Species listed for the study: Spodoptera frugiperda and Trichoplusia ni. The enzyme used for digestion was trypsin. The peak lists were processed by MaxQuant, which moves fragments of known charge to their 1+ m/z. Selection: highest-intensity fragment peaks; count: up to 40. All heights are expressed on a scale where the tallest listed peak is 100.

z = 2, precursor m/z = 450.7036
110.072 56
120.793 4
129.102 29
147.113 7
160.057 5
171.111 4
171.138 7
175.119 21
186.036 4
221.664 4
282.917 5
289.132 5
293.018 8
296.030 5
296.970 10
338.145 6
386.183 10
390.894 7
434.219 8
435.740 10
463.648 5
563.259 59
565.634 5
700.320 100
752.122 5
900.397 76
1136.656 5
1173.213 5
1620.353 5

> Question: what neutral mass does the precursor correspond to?
Using (m/z − 1.00728) × 2, the mass is 899.393 Da.

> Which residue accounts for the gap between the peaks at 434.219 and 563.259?
The separation is 129.040, consistent with glutamate (E) at residue mass 129.043.

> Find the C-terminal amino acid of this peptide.
R, arginine.

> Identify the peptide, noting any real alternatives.
[+42.0106]-SAHEQMR (secure, 99%)

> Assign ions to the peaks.
110.072 H immonium; 175.119 y1; 289.132 y2-NH3; 338.145 b3; 386.183 y6^2; 434.219 y3; 563.259 y4; 700.320 y5; 900.397 prec

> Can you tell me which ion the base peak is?
m/z 700.320 is labelled y5, which refers to the last 5 residues (HEQMR), charge 1+.

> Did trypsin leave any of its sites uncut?
Missed cleavages: none.

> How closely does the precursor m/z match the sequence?
Expected m/z 450.7033; deviation +0.8 ppm.